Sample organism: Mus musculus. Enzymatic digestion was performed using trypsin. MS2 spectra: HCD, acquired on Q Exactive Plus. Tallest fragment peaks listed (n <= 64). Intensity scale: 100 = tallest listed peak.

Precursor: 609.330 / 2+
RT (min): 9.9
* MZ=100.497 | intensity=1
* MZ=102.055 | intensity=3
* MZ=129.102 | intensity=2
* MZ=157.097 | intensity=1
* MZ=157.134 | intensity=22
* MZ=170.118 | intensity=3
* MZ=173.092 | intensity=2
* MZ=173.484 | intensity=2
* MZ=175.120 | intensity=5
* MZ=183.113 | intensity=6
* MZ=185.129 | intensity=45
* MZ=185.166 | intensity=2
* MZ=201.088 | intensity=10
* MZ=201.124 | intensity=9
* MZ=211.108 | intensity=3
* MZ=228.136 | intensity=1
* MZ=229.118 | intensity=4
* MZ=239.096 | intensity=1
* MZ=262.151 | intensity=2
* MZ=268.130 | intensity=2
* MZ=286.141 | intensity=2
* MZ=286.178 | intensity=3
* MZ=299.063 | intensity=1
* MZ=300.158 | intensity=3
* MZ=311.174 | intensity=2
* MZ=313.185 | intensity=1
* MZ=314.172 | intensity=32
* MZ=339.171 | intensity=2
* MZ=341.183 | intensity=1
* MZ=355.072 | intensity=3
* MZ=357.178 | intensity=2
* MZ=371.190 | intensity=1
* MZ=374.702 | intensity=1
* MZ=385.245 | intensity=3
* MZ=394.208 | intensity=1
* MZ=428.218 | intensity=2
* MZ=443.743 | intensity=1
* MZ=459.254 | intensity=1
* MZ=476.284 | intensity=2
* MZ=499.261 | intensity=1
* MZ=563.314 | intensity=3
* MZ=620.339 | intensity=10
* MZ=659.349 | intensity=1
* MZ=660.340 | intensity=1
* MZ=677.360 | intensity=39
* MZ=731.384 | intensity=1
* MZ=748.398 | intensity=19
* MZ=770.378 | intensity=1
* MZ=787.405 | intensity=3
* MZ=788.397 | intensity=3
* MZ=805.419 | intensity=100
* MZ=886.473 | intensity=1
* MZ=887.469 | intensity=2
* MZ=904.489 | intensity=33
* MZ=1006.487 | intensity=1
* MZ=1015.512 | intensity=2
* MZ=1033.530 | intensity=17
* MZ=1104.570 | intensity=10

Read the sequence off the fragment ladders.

Precursor (2+) at m/z 609.330: neutral mass 1216.645 Da.

The y series is read from the C-terminus and starts from water plus a proton (19.018):
y1 175.120: +156.102 = R
y2 262.151: +87.031 = S
y ion 476.284: +214.133 = possibly L/I + T
y ion 563.314: +87.030 = S
y ion 620.339: +57.025 = G
y ion 677.360: +57.021 = G
y ion 748.398: +71.038 = A
y ion 805.419: +57.021 = G
y ion 904.489: +99.070 = V
y ion 1033.530: +129.041 = E
y ion 1104.570: +71.040 = A
Last y ion to MH+: 113.08 = L/I

Take a proton (1.007) as the start and read the b series from the N-terminus:
b2 185.129: +184.122 = possibly A + L/I
b3 314.172: +129.043 = E

These steps get as far as LAEVGAGGS[214.133 Da]SR, leaving the gaps open. Mass does not tell L from I, so L stands for either.

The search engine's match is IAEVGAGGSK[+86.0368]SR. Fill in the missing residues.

K[+86.0368] weighs 214.132, for the gap of 214.133.
Whole peptide: calculated 1216.641 Da, measured 1216.645.

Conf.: fairly confident
Interpreted peaks:
805.419	y8
185.129	b2
677.360	y6
904.489	y9
314.172	b3
157.134	a2
748.398	y7
1033.530	y10
1104.570	y11
201.088	internal AE
620.339	y5
201.124	internal EV-CO
175.120	y1
229.118	internal EV
788.397	y8-NH3
102.055	Imm-E
300.158	internal AEV
563.314	y4
787.405	y8-H2O
286.178	a3
211.108	internal EV-H2O
1015.512	y10-H2O
268.130	internal EVG-H2O
476.284	y3
262.151	y2
173.092	internal AE-CO
286.141	internal EVG
887.469	y9-NH3
357.178	internal AEVG
129.102	internal VG-CO
659.349	y6-H2O
459.254	y3-NH3
394.208	y8-H2O^2
886.473	y9-H2O
228.136	internal VGA
374.702	y7^2
157.097	internal VG
443.743	y9-H2O^2